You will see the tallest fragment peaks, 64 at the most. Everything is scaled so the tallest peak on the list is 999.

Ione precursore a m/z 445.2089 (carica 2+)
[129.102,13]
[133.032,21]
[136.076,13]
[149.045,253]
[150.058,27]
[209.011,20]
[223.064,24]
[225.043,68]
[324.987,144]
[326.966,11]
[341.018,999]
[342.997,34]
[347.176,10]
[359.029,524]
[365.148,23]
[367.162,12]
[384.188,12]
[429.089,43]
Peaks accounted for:
- 150.058: y1 +M
- 384.188: b4
- 367.162: b4-17
Putative peptide: NPATPSTAM, probability 90%
PTMs: none
Molecular formula: C36H60N10O14S
Calculated mass: 888.4011 Da
Precursor error: +2.4 ppm
Cleavages seen: 2 of 8
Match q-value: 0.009
Taxon: Homo sapiens
Observed mass: 888.403 Da
Order not fixed by the main ion series: N1-T4, P5-A8

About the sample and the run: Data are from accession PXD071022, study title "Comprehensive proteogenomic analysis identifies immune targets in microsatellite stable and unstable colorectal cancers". Material from Homo sapiens was analysed. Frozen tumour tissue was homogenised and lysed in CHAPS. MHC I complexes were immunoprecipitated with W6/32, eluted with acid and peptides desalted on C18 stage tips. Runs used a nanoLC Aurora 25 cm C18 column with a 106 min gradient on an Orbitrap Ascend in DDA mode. Experimental condition: material: primary tumor tissue (colon); clinical group: mucinous adenocarcinoma; extract: HLA class I peptides (W6/32 immunoprecipitation). Keep in mind that nobody digested this sample with a protease before measuring it. Note that the instrument was Orbitrap Ascend.